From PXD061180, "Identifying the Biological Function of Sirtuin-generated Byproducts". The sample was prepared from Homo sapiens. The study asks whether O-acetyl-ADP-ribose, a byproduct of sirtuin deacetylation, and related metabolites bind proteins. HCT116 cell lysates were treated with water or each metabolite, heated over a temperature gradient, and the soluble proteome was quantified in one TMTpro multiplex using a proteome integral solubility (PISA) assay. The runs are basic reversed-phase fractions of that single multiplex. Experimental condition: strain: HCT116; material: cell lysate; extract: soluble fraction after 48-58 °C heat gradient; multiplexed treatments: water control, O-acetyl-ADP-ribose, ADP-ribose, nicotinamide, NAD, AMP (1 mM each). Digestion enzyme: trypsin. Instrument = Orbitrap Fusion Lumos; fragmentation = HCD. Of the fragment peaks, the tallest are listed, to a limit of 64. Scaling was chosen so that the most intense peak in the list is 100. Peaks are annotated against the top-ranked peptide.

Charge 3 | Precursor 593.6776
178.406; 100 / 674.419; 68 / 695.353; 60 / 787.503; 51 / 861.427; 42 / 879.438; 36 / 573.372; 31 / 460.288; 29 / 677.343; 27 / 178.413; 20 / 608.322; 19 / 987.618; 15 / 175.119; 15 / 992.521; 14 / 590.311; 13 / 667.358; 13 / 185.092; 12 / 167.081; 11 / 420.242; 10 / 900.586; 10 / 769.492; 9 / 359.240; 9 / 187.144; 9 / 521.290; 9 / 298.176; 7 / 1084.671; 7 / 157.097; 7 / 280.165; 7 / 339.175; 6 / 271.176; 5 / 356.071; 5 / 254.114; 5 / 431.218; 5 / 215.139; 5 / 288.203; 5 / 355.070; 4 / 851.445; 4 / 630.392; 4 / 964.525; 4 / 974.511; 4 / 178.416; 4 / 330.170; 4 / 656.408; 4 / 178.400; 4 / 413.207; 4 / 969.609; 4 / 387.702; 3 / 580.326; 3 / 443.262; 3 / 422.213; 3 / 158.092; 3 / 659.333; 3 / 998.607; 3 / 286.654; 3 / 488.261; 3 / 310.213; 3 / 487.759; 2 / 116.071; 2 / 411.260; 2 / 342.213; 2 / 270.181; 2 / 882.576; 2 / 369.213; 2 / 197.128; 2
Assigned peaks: y1 (175.119) | y2 (288.203) | y3 (359.240) | y4 (460.288) | y5 (573.372) | y6 (674.419) | y7 (787.503) | y8 (900.586) | y9 (987.618) | y10 (1084.671) | b1 (420.242) | b2 (521.290) | b3 (608.322) | b4 (695.353) | b6 (879.438) | b7 (992.521) | y1-NH3 (158.092) | y2-NH3 (271.176) | y3-NH3 (342.213) | y4-NH3 (443.262) | y6-H2O (656.408) | y7-H2O (769.492) | y8-H2O (882.576) | y9-H2O (969.609) | b3-H2O (590.311) | b4-H2O (677.343) | b6-H2O (861.427) | b7-H2O (974.511) | a3 (580.326) | a4 (667.358) | a6 (851.445) | a7 (964.525) | int SP-CO (157.097) | int SP-H2O (167.081) | int SP (185.092) | int LT-CO (187.144) | int LT-H2O (197.128) | int LT (215.139) | int PSI-H2O (280.165) | int PSI (298.176) | int PSIL (411.260)
Plausible peptides:
  (tmtpro)-DTSSPSILTLTAIR (very strong)
Modified residues: a TMTpro tag on the N-terminus
Precursor error: -0.0 ppm
Intensity explained: 75%
Peptide ends: one end was not made by the enzyme
Order not shown by the fragments: none